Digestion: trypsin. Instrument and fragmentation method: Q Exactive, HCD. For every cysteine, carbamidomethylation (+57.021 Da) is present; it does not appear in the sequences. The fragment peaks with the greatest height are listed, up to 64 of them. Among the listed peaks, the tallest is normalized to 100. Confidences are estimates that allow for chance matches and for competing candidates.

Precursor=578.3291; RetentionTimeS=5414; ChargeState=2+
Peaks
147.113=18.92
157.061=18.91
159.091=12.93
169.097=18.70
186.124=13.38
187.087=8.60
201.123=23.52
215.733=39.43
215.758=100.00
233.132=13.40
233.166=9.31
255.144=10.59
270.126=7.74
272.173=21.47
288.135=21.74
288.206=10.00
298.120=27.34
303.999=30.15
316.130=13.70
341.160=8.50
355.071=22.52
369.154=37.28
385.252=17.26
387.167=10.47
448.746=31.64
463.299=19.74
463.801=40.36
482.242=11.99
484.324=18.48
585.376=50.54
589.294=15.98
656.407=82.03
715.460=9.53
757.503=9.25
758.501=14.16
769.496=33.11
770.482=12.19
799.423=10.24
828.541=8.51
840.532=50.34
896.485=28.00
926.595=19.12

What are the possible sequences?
{"EWALATVIPR": "99%"}

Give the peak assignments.
y6	656.407
y5	585.376
y8	840.532
b3-H2O	369.154
y7	769.496
b2-H2O	298.120
internal-TV	201.123
a2	288.135
y2	272.173
y4	484.324
y3	385.252
b2	316.130
W immonium	159.091
b4-H2O	482.242
y2-NH3	255.144
b3	387.167

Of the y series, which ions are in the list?
y2, y3, y4, y5, y6, y7 and y8.

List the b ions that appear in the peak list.
b2 and b3.